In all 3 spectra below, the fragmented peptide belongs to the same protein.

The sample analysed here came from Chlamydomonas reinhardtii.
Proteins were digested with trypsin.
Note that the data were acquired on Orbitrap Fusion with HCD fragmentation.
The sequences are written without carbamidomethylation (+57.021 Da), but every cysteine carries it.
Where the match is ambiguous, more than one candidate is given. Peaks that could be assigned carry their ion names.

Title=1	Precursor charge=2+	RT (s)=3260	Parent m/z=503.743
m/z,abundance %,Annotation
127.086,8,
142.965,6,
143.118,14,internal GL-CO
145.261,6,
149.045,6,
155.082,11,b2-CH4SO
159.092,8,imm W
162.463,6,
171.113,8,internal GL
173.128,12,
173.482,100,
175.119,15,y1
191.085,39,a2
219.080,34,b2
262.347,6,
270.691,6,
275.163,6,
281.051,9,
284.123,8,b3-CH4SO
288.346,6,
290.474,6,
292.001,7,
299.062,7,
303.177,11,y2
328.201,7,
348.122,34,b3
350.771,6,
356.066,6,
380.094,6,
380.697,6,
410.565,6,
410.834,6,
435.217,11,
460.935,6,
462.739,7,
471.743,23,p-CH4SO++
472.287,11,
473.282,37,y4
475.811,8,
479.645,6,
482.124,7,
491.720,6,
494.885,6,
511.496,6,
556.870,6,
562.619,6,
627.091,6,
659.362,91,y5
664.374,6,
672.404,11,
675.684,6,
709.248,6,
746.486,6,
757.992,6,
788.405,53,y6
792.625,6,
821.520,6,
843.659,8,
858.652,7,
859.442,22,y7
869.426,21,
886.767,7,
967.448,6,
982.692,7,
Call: M[+15.9949]AEWGLQR (very high)

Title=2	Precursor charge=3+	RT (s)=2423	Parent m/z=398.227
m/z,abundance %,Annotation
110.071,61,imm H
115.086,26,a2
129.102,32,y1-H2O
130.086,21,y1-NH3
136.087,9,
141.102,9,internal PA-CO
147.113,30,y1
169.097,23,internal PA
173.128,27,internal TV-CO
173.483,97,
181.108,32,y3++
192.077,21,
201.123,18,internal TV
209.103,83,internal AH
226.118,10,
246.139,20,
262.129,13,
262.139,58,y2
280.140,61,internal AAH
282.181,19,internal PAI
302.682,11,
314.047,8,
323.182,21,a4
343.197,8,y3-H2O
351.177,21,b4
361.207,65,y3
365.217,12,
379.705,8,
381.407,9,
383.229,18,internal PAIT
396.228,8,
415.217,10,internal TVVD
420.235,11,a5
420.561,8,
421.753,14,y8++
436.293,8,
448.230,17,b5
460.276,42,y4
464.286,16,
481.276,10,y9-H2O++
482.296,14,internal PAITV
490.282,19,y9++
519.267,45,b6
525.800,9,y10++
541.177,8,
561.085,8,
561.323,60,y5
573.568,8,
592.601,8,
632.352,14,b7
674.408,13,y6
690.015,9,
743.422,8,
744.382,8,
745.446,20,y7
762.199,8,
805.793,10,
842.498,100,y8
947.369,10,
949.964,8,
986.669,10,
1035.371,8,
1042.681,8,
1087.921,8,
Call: AAAHPAITVVDK (very high)

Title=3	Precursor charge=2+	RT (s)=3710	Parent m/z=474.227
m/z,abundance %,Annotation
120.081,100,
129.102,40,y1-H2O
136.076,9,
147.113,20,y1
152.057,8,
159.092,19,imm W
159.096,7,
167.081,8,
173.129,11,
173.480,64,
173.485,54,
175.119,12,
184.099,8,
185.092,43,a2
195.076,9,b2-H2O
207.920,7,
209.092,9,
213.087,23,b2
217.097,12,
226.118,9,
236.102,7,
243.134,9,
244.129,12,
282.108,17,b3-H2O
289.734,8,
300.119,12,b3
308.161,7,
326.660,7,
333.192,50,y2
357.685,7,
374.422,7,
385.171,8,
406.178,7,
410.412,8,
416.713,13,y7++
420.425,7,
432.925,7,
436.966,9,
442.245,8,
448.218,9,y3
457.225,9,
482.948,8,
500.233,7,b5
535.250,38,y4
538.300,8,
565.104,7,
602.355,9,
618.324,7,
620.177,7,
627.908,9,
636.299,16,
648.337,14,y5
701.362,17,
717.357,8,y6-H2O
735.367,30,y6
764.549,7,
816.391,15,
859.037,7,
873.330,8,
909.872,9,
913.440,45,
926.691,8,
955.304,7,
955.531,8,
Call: DPSLSDWK (very high)
Probably mixed in: FDDKPDYSYLR/3 at m/z 473.56, with y1 175.12, y4 538.30, y5 701.36, y6 816.39, y7 913.44

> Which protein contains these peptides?
Haloacid dehalogenase (CHLRE_06g278117v5, A0A2K3DNW2).

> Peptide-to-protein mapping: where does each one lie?
MAEWGLQR (105-112), DPSLSDWK (228-235), AAAHPAITVVDK (252-263).

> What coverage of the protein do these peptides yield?
Residues covered: 28; residues in the protein: 272; coverage: 10%.